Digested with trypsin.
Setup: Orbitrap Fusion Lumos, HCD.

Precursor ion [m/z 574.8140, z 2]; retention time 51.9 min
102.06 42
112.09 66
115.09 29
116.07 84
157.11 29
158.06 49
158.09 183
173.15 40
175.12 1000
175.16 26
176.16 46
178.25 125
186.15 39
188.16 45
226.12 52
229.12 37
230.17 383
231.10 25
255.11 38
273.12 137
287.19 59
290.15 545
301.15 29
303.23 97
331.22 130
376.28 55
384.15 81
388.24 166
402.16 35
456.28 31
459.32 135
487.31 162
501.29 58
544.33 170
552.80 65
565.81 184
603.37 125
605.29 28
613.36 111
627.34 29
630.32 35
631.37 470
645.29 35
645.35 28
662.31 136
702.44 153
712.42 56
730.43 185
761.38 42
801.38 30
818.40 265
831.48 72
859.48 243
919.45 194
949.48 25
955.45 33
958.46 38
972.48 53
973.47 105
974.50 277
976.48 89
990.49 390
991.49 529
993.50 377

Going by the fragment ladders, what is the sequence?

The precursor at m/z 574.8140, charge 2+, has a neutral mass of 1147.613 Da.

Reading the y ions from the C-terminus, with water plus a proton (19.018) as the start:
y1 175.12: +156.10 = R
y2 290.15: +115.03 = tentatively D
y? 605.29: +315.14 = a gap that may be E + W (this step gives no order)
y? 662.31: +57.02 = G
y? 761.38: +99.07 = V
y? 818.40: +57.02 = G
How far from the last y ion to MH+? 330.22 = T with the terminal +229.16

The b series is read from the N-terminus and starts from a proton (1.007):
b1 331.22: +330.21 = T with the terminal +229.16
b2 388.24: +57.02 = G
b3 487.31: +99.07 = V
b4 544.33: +57.02 = G
b5 631.37: +87.04 = S
b6 730.43: +99.06 = V
b7 859.48: +129.05 = E
b8 974.50: +115.02 = tentatively D
MH+ minus water minus the last b ion: 156.11 = R

These steps get as far as [TMT6plex]-TGVGSVE<115.02>R, leaving the gaps open.

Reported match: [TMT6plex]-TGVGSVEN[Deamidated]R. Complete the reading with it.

- N[Deamidated]: calculated 115.027, observed 115.02
Peptide mass: 1147.604 Da (calculated).

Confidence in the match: 0.99
Matched peaks: 102.06 imm. E, 112.09 imm. R-NH3, 157.11 y(1)-H2O, 158.09 y(1)-NH3, 175.12 y(1), 229.12 internal VE, 230.17 tag ion, 273.12 y(2)-NH3, 290.15 y(2), 301.15 internal GVGS, 303.23 a(1), 331.22 b(1), 388.24 b(2), 402.16 y(3)-NH3, 459.32 a(3), 487.31 b(3), 544.33 b(4), 565.81 parent-H2O++, 603.37 a(5), 605.29 y(5), 613.36 b(5)-H2O, 631.37 b(5), 645.29 y(6)-NH3, 662.31 y(6), 702.44 a(6), 712.42 b(6)-H2O, 730.43 b(6), 761.38 y(7), 801.38 y(8)-NH3, 818.40 y(8), 831.48 a(7), 859.48 b(7), 974.50 b(8)